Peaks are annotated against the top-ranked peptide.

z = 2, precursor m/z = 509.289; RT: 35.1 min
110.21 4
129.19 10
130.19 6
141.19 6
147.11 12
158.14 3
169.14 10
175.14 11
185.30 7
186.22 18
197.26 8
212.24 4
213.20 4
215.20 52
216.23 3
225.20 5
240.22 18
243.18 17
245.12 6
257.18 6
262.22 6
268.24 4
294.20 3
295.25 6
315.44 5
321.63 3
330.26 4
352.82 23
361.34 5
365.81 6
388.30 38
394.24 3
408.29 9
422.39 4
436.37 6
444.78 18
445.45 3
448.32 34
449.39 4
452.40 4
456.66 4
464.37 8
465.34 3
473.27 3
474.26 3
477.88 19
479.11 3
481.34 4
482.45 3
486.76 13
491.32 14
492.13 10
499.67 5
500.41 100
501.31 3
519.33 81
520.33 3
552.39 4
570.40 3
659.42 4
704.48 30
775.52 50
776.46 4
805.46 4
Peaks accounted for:
- prec-H2O^2, 500.41
- y5, 519.33
- a2, 215.20
- y7, 775.52
- y7^2, 388.30
- y4, 448.32
- y6, 704.48
- y6^2, 352.82
- y8^2, 444.78
- b2, 243.18
- y1, 175.14
- y2-NH3, 245.12
- y2, 262.22
- b2-H2O, 225.20
- y3, 361.34
- b4-H2O, 481.34
- b5-H2O, 552.39
- y7 iso1, 776.46
- y4 iso1, 449.39
- b5, 570.40
- y5 iso1, 520.33
- y1-NH3, 158.14
Leading candidate: ELAK[Carbamidomethyl]ASVSR
Confidence: 90%
Chemical formula: C42H76N14O15
Intensity explained: 65%
Bond coverage: 8 of 8
Order not shown by the fragments: none

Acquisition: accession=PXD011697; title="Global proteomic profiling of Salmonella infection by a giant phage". The sample was obtained from Salmonella phage SPN3US. Conditions of this sample: material: cells; medium: M9CA medium with glucose. Digestion was done with trypsin. Instrument | Orbitrap Fusion Lumos. Expect fragment mass errors of up to 0.5 m/z.